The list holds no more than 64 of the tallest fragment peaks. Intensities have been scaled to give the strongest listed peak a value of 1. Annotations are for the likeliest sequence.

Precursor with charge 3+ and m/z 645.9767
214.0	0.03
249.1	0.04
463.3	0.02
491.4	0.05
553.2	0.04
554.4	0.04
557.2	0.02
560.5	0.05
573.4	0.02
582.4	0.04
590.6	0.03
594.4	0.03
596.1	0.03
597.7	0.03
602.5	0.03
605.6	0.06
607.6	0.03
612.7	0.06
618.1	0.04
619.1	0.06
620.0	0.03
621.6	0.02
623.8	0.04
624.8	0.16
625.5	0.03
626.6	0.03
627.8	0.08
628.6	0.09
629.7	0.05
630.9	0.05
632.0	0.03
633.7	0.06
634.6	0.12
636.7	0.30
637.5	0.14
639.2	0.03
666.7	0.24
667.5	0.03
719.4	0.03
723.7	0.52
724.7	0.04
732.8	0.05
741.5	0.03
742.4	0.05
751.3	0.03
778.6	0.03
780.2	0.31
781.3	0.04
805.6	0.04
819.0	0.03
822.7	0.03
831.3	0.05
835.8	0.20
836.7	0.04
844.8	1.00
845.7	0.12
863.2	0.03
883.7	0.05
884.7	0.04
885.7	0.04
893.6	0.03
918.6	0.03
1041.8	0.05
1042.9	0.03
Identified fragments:
249.1	b2
560.5	y9++
666.7	y11++
723.7	y12++
780.2	y13++
835.8	y14-H2O++ or y14-NH3++
844.8	y14++
First choice: TM[Oxidation]EINPDNSIMEELRK
Reliability: 99%
Elemental formula: C79H134N22O30S2 | Calculated mass: 1934.9078 Da | Mass error: +0.3 ppm | Intensity explained: 45% | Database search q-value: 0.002 | Order not fixed by the main ion series: T1-M2, P6-D7, N8-K16

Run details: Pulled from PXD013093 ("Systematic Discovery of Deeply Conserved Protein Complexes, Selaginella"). The sample was obtained from Selaginella moellendorffii. Experimental condition: run type: fraction series; material: green tissue; extract: native protein extract, size exclusion chromatography; fraction: SEC fraction 12. For digestion, trypsin was used. The instrument was Orbitrap Fusion Lumos. Expect fragment mass errors of up to 0.5 m/z.